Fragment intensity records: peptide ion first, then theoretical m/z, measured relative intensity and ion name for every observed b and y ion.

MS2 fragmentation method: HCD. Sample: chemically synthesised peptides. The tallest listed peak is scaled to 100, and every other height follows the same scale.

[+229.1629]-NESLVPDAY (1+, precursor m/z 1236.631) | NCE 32
344.213 5 b1
465.198 4 y4
473.256 13 b2
560.288 41 b3
564.266 1 y5
673.372 100 b4
772.440 83 b5
984.520 14 b7
1055.557 3 b8

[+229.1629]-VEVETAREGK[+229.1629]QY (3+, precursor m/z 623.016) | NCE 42
182.081 7 y1
310.140 3 y2
329.239 49 b1
458.281 100 b2
505.285 2 y6++
507.793 12 b7++
540.804 8 y7++
557.350 63 b3
572.314 4 b8++
591.327 27 y8++
655.849 5 y9++
667.398 9 y3
686.392 67 b4
705.383 16 y10++
724.419 31 y4
769.904 21 y11++
787.440 26 b5
853.462 27 y5
858.477 11 b6
1009.563 2 y6
1080.600 2 y7
1181.648 4 y8
1200.642 6 b9
1310.690 5 y9
1409.759 3 y10
1538.801 8 y11

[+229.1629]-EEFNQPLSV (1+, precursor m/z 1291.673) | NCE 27
359.213 5 b1
415.255 5 y4
488.255 10 b2
543.314 2 y5
635.324 12 b3
749.367 21 b4
877.425 100 b5
933.468 1 y8
974.478 6 b6
1087.562 22 b7
1174.594 18 b8

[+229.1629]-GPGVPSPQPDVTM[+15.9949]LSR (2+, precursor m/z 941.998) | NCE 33
175.119 8 y1
262.151 3 y2
287.192 22 b1
375.235 3 y3
384.244 2 b2
441.266 22 b3
540.334 100 b4
580.292 2 y10++
623.318 1 y5
637.387 1 b5
672.335 2 y12++
722.387 11 y6
724.419 13 b6
798.906 2 y15++
934.466 7 y8
949.530 10 b8
1159.578 2 y10
1161.610 7 b10
1260.679 1 b11
1343.662 8 y12

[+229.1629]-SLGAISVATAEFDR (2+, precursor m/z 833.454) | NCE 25
175.119 100 y1
290.146 3 y2
317.202 37 b1
430.286 34 b2
437.214 28 y3
487.308 16 b3
558.345 29 b4
637.294 4 y5
671.429 38 b5
738.342 10 y6
758.461 11 b6
809.379 20 y7
857.529 18 b7
908.447 10 y8
928.567 14 b8
995.479 33 y9
1108.563 8 y10
1229.694 13 b11
1236.622 17 y12
1349.706 9 y13

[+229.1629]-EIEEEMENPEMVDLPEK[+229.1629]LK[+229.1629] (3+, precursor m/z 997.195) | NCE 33
359.213 43 b1
376.276 40 y1
423.812 12 y3++
472.297 20 b2
489.360 19 y2
536.860 49 y5++
593.402 71 y6++
601.339 32 b3
650.916 8 y7++
700.450 4 y8++
730.382 35 b4
765.970 8 y9++
846.618 15 y3
859.425 94 b5
879.018 19 y11++
936.039 3 y12++
975.660 8 y4
990.465 49 b6
1072.713 100 y5
1119.508 69 b7
1185.797 24 y6
1233.551 85 b8
1251.113 3 b17++
1300.824 21 y7
1399.892 13 y8
1459.646 13 b10
1530.933 6 y9
1590.687 5 b11
1757.028 7 y11
1804.782 7 b13

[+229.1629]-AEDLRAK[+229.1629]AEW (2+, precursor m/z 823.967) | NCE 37
301.207 16 b1
430.250 16 b2
545.277 90 b3
551.832 100 y7++
609.346 13 y8++
621.882 13 b7++
657.401 10 b8++
658.361 10 b4
673.867 3 y9++
721.922 42 b9++
762.435 13 y4
814.462 16 b5
833.472 26 y5
885.499 10 b6
989.573 6 y6
1102.657 94 y7
1217.684 13 y8
1346.727 6 y9

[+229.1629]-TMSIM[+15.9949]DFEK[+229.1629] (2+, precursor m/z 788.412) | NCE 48
331.218 100 b1
376.276 60 y1
462.258 36 b2
505.318 20 y2
549.290 41 b3
652.387 27 y3
662.374 7 b4
767.414 8 y4